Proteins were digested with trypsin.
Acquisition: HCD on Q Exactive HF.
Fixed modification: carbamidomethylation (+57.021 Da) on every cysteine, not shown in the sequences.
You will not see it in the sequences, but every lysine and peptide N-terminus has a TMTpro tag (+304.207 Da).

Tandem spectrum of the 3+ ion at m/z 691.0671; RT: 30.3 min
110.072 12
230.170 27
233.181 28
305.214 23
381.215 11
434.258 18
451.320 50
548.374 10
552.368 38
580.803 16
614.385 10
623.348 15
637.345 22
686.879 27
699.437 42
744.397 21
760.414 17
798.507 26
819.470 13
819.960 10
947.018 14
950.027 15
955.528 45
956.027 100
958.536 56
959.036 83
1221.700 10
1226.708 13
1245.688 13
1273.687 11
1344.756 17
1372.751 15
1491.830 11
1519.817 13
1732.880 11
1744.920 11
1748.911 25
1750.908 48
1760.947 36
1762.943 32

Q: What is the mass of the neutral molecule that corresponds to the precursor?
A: Result 2070.179 Da; calc: (m/z − 1.00728) × 3.

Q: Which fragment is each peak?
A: 451.320 -> y1 +K, 552.368 -> y2 +T, 699.437 -> y3 +F, 798.507 -> y4 +V, 819.470 -> y12 2+, 434.258 -> b1 +E, 381.215 -> b4 2+ +GNR, 580.803 -> b8 2+, 1273.687 -> b9 +I, 637.345 -> b9 2+, 1372.751 -> b10 +V, 686.879 -> b10 2+, 1519.817 -> b11 +F, 760.414 -> b11 2+, 744.397 -> b4-NH3, 1245.688 -> a9, 1344.756 -> a10, 1491.830 -> a11, 305.214 -> cleaved tag

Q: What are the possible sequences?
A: EGNRPTNSIVFTK
Confidence in the match: confident, 99%

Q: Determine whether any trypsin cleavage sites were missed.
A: Count: 0.